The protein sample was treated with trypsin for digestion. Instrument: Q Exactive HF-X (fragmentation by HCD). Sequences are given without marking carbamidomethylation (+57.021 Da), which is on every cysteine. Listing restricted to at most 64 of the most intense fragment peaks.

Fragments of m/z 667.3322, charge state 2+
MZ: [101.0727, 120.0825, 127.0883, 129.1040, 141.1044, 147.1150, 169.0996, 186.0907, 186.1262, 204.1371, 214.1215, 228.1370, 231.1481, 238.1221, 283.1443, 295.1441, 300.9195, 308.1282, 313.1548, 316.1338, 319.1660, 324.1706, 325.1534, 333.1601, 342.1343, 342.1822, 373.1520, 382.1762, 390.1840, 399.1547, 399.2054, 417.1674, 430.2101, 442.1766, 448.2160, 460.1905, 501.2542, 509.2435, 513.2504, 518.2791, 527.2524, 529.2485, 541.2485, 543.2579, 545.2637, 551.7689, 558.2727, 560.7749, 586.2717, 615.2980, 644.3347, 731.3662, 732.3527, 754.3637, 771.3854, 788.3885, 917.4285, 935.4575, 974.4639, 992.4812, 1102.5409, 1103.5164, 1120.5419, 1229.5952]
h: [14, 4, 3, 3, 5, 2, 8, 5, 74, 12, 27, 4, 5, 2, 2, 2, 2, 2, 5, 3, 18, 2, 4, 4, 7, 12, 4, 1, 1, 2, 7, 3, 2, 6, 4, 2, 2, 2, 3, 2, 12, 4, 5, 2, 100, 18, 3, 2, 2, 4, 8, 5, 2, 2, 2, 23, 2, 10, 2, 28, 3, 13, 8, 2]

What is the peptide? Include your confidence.
NVQGFGSVPEN[Deamidated]GK (confidence 0.99)

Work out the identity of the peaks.
147.1150 = y1 +K, 204.1371 = y2 +G, 319.1660 = y3 +N[Deamidated], 545.2637 = y5 +PE, 644.3347 = y6 +V, 731.3662 = y7 +S, 788.3885 = y8 +G, 935.4575 = y9 +F, 992.4812 = y10 +G, 1120.5419 = y11 +Q, 560.7749 = y11(2+), 214.1215 = b2 +NV, 342.1822 = b3 +Q, 399.2054 = b4 +G, 129.1040 = y1-18, 527.2524 = y5-18, 974.4639 = y10-18, 1102.5409 = y11-18, 1103.5164 = y11-17, 551.7689 = y11-18(2+), 324.1706 = b3-18, 325.1534 = b3-17, 382.1762 = b4-17, 529.2485 = b5-17, 586.2717 = b6-17, 771.3854 = b8-18, 186.1262 = a2, 186.0907 = internal QG, 228.1370 = internal VQ, 333.1601 = internal QGF, 342.1343 = internal PEN[Deamidated], 390.1840 = internal QGFG, 399.1547 = internal PEN[Deamidated]G, 101.0727 = imm Q, 120.0825 = imm F

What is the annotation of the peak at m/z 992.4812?
That peak, m/z 992.4812, is y10: the last 10 residues (GFGSVPENGK), charge 1+.

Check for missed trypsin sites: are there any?
No site was missed.

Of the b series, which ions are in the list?
b2, b3 and b4.